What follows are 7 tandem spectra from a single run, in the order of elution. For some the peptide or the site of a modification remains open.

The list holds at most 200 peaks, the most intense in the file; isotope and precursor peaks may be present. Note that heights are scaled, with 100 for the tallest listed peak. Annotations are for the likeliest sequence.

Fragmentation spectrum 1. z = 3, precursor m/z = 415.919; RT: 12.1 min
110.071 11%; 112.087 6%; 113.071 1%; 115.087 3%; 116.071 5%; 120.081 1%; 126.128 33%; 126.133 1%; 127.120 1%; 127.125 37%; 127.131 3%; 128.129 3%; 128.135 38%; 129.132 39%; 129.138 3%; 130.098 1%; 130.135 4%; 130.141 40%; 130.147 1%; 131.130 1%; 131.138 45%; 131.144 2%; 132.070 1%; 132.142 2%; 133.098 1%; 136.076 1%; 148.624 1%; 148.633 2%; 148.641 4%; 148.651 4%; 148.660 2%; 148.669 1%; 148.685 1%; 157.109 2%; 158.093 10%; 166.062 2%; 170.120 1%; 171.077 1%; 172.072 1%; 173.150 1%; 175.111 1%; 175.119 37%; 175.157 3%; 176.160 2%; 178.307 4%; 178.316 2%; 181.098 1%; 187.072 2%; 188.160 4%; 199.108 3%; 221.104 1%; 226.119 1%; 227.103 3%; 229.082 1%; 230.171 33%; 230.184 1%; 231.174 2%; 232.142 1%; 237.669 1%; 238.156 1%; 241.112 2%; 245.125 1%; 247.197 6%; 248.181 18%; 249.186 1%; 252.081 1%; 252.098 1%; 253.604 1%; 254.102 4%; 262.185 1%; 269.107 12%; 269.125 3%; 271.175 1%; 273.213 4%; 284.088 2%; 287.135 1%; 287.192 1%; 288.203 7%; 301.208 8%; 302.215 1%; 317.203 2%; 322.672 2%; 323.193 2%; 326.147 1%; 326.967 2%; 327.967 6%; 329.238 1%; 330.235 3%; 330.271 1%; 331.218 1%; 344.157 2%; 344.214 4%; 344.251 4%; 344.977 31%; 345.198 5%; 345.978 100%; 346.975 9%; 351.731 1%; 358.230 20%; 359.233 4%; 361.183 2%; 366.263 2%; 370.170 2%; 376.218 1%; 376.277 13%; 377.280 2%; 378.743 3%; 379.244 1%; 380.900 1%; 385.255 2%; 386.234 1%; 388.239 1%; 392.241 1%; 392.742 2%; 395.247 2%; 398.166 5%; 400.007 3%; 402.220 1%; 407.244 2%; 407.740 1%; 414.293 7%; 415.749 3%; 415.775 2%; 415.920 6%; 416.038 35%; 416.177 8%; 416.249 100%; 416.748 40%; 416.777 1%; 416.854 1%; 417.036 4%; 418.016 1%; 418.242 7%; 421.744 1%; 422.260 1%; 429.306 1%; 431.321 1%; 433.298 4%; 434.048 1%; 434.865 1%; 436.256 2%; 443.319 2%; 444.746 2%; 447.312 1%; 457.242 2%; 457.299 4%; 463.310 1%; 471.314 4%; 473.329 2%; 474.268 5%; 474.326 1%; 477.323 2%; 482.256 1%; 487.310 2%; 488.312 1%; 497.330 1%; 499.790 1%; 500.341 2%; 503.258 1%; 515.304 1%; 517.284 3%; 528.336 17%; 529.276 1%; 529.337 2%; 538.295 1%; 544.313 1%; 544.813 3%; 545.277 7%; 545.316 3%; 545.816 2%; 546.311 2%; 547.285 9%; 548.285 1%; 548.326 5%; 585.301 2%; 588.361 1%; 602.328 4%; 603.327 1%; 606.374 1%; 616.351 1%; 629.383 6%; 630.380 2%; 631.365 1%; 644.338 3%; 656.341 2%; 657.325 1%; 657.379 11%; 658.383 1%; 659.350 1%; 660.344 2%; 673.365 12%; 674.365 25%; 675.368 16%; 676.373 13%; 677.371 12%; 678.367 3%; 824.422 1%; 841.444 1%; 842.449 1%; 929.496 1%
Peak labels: nothing assigned
Shortlist: no peptide assigned

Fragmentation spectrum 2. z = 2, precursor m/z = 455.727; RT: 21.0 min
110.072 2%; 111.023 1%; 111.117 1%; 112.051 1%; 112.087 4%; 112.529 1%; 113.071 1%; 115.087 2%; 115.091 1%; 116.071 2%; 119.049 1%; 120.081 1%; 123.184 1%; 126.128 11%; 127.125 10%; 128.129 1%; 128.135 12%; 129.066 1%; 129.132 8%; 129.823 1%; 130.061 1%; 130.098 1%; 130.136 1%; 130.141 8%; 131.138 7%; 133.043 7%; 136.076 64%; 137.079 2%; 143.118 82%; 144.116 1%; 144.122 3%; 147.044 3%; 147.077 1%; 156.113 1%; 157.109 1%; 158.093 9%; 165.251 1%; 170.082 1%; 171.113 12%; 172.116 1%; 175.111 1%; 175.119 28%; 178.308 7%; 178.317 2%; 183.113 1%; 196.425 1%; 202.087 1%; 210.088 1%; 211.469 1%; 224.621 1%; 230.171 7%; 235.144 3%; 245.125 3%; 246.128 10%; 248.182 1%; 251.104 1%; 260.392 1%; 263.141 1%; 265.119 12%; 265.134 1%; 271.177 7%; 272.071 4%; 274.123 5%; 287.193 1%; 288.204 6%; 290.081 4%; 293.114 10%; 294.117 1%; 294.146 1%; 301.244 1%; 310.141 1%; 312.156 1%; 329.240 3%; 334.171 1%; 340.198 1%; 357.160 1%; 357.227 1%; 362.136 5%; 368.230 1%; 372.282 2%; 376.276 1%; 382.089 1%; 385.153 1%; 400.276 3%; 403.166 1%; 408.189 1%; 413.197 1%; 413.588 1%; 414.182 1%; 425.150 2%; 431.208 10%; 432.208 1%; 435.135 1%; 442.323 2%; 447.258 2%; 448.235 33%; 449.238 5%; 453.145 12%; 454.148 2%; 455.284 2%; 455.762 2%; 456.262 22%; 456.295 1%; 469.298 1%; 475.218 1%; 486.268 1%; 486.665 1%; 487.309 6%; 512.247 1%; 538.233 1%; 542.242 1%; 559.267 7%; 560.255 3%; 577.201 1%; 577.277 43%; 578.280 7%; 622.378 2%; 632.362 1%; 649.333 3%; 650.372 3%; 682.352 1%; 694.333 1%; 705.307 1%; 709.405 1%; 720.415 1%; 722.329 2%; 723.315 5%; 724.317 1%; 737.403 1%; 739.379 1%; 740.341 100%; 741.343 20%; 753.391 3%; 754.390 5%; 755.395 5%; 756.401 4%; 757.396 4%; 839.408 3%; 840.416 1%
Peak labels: nothing assigned
Shortlist: no confident match

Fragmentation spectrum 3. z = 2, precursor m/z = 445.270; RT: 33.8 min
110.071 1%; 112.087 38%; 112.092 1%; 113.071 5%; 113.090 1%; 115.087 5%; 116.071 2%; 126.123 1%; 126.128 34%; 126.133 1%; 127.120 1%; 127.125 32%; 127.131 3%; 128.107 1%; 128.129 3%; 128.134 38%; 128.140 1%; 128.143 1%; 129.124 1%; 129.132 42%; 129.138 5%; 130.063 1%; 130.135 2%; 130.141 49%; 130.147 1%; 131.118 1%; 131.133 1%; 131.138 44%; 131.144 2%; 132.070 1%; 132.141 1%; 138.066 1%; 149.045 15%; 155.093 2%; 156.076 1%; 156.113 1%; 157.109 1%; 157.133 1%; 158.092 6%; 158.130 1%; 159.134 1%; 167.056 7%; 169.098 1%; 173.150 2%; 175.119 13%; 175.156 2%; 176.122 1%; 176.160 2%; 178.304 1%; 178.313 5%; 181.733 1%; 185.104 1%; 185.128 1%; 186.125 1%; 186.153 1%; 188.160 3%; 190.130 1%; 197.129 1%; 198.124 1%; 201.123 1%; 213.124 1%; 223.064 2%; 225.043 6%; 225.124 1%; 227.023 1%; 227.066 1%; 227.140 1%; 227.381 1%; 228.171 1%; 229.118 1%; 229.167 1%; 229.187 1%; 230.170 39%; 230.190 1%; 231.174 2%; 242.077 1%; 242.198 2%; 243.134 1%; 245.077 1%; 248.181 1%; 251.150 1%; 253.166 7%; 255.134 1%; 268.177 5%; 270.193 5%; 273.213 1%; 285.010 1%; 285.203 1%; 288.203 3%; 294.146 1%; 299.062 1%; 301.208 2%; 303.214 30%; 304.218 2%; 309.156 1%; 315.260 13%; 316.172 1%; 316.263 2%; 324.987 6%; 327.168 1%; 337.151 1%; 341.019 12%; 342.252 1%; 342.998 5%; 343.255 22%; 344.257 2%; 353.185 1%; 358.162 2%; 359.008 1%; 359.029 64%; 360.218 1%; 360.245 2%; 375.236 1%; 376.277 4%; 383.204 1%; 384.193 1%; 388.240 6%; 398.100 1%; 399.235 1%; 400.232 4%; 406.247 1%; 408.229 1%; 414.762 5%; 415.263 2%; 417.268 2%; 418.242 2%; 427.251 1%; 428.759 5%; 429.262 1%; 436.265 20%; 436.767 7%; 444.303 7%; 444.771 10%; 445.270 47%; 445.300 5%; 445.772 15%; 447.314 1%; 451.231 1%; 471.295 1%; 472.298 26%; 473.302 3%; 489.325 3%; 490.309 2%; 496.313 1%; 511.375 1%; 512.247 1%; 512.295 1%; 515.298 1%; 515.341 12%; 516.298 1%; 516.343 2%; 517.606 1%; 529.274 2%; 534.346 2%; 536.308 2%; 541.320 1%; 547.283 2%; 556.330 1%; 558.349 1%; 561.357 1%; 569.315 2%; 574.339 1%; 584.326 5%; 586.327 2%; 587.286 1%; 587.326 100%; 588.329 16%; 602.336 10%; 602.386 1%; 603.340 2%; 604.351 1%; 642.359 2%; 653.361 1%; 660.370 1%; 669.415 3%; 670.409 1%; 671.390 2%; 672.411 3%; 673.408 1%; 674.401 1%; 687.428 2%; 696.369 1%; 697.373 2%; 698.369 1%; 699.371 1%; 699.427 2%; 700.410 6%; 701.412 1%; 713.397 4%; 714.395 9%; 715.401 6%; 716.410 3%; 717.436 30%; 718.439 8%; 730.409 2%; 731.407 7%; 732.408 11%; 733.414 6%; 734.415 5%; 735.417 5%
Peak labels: nothing assigned
Shortlist: unknown

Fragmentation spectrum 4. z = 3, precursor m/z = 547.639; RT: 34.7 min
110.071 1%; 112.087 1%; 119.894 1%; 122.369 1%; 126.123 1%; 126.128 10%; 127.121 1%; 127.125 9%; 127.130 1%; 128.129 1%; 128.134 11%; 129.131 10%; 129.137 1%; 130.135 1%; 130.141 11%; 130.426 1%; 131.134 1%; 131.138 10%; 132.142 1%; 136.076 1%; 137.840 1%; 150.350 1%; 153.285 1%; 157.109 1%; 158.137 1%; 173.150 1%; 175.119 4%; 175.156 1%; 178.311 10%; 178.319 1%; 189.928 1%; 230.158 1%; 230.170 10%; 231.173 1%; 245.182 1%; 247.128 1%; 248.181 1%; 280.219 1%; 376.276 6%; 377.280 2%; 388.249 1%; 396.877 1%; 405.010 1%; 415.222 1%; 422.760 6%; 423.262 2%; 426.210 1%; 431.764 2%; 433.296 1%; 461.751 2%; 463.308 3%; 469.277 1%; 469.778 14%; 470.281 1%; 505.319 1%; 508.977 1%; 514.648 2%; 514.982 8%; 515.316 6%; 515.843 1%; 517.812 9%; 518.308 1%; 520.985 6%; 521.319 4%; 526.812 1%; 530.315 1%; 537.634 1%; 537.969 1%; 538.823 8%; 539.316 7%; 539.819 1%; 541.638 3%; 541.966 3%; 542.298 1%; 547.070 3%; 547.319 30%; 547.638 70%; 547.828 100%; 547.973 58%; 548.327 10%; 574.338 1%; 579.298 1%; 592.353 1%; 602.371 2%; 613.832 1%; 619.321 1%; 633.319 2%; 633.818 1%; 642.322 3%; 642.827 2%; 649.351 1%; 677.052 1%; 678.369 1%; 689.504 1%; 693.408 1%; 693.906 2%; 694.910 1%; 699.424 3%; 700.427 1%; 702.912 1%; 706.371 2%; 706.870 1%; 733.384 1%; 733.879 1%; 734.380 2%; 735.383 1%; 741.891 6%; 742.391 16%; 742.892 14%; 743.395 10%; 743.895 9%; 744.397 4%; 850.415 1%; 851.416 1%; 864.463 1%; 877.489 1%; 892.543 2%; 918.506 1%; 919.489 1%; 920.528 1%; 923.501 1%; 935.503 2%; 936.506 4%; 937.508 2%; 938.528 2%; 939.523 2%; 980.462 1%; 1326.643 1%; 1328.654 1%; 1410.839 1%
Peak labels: nothing assigned
Shortlist: unidentified

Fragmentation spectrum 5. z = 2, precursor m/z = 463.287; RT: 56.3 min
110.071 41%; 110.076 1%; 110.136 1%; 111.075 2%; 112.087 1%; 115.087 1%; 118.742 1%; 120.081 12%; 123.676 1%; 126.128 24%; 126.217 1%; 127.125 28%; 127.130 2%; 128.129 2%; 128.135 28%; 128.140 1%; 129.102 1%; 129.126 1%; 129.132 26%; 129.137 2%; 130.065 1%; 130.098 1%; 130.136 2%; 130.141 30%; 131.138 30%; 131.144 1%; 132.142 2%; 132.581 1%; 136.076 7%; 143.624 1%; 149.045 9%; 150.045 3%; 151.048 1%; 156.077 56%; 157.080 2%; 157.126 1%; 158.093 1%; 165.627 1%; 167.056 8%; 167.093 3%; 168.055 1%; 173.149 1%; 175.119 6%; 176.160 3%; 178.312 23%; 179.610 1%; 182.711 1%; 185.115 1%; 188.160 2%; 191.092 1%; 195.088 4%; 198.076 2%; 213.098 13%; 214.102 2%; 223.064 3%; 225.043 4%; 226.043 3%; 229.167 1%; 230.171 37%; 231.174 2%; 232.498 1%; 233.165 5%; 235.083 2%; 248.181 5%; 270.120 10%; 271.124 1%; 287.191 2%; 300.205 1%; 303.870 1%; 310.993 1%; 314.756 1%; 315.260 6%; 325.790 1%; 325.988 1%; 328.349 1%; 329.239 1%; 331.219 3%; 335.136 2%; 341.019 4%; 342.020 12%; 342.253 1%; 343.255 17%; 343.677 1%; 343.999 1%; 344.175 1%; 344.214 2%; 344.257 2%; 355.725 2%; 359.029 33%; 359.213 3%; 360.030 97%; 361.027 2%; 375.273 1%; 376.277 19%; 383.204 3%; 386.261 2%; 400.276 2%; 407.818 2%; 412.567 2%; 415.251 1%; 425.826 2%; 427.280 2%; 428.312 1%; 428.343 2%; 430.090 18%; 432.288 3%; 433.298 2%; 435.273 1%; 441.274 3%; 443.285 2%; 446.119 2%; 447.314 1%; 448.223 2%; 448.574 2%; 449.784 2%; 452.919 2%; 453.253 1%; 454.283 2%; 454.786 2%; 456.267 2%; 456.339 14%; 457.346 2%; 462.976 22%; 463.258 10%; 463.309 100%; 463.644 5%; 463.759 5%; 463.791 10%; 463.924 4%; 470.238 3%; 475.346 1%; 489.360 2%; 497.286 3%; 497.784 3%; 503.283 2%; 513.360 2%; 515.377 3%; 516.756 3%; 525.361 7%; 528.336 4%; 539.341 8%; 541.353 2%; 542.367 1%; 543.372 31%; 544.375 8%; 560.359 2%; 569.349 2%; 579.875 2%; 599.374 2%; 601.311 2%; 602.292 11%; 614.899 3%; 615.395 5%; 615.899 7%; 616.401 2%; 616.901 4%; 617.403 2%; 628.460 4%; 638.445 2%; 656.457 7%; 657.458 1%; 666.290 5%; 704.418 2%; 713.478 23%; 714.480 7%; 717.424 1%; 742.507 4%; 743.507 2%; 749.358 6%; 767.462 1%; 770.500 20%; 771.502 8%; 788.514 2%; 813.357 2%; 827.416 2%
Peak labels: nothing assigned
Shortlist: unknown

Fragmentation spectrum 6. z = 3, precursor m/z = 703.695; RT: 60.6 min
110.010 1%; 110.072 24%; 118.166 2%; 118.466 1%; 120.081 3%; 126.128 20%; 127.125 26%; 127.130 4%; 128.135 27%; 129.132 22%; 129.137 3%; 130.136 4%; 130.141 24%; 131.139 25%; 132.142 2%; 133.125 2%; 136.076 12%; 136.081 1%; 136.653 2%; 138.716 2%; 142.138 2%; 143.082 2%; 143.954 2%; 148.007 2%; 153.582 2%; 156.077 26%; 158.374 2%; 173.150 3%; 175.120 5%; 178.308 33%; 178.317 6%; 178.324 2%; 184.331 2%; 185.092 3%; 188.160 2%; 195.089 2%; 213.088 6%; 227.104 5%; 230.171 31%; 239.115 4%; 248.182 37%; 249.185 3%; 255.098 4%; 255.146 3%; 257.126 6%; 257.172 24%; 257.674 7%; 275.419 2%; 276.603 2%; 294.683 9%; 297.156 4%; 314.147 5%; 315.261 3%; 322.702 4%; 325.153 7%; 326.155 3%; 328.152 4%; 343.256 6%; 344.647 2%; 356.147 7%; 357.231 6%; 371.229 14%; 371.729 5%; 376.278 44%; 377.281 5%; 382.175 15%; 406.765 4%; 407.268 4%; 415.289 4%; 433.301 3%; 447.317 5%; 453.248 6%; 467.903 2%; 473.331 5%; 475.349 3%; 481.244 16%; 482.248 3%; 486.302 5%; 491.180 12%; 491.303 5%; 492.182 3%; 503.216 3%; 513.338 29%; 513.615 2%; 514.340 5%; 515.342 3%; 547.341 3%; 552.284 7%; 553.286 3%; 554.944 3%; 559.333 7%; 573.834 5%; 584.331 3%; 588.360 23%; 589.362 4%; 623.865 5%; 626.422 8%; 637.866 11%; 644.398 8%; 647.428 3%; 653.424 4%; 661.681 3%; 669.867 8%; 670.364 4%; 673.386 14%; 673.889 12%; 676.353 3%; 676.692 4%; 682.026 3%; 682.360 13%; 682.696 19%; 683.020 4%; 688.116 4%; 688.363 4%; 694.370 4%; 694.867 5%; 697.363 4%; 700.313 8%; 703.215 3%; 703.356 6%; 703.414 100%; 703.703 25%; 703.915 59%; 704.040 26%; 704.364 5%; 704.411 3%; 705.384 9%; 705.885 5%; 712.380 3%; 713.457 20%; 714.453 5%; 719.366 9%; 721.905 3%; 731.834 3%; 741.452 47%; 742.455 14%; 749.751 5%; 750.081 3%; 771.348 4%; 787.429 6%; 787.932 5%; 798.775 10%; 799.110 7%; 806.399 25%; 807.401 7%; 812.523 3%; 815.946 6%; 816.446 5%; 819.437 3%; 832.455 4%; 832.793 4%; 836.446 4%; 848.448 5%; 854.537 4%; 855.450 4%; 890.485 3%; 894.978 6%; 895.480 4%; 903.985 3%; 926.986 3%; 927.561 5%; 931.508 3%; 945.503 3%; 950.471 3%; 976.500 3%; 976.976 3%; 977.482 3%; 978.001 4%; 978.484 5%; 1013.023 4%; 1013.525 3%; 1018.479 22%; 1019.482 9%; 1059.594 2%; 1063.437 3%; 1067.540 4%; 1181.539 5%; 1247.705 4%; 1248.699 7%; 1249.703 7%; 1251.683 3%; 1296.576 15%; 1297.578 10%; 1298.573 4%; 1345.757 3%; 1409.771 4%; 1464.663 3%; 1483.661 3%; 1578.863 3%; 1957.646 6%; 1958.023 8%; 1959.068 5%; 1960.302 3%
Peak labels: nothing assigned
Shortlist: unassigned

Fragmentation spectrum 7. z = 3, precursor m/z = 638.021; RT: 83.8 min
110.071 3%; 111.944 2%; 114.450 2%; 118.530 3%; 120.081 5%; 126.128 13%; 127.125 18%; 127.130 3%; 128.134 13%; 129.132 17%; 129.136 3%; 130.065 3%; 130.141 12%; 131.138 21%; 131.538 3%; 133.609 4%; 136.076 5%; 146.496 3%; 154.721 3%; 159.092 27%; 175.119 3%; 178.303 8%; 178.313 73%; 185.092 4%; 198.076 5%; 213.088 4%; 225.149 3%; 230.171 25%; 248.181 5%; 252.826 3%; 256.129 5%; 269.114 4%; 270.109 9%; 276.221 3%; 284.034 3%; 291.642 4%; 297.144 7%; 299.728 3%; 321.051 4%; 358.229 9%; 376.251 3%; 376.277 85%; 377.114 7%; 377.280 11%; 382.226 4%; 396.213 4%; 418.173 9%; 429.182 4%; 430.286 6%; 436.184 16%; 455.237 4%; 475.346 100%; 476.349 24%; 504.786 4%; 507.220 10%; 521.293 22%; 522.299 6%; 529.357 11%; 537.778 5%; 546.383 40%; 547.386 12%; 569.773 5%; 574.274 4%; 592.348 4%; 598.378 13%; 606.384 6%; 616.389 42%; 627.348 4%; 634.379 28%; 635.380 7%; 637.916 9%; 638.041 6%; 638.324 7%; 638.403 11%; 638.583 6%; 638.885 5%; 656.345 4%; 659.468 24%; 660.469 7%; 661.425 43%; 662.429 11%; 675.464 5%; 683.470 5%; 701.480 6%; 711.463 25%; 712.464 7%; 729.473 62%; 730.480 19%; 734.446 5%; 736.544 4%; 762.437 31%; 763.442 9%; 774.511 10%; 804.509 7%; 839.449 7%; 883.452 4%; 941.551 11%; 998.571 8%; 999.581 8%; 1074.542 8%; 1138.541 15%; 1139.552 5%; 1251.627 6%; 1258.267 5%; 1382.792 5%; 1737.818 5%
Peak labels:
* 376.28 = y(1) +K(+229.16)
* 475.35 = y(2) +V
* 661.43 = y(3) +W
* 774.51 = y(4) +L
* 358.23 = b(1) +(+229.16)-Q
* 521.29 = b(2) +Y
* 634.38 = b(3) +L
* 762.44 = b(4) +Q
* 1138.54 = b(7) +M(+15.99)ND
* 1251.63 = b(8) +L
* 1074.54 = b(7)-CH4SO
* 606.38 = a(3)
* 734.45 = a(4)
* 377.11 = M(+15.99)ND internal
* 136.08 = Imm-Y
* 159.09 = Imm-W
* 230.17 = intact tag
* 126.13 = reporter
* 127.13 = reporter
* 127.13 = reporter
* 128.13 = reporter
* 129.13 = reporter
* 129.14 = reporter
* 130.14 = reporter
* 131.14 = reporter
* 377.28 = y(1) isotope
* 476.35 = y(2) isotope
* 522.30 = b(2) isotope
* 635.38 = b(3) isotope
* 662.43 = y(3) isotope
* 763.44 = b(4) isotope
* 1139.55 = b(7) isotope
Shortlist:
#1 (+229.16)-QYLQM(+15.99)NDLWVK(+229.16)	98%

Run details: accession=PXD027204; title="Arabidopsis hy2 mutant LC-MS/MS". Source species: Arabidopsis thaliana. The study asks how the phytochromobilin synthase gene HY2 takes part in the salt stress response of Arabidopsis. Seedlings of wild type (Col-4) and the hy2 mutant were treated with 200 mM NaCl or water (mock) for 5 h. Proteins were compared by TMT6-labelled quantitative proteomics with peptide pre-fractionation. The sample: strain: Col-4; material: seedlings; genotype: wild type; medium: half-strength Murashige and Skoog, 1% sucrose, agar; fraction: 5. Protease for the digest: trypsin. Instrument = Orbitrap Fusion Lumos; fragmentation = HCD.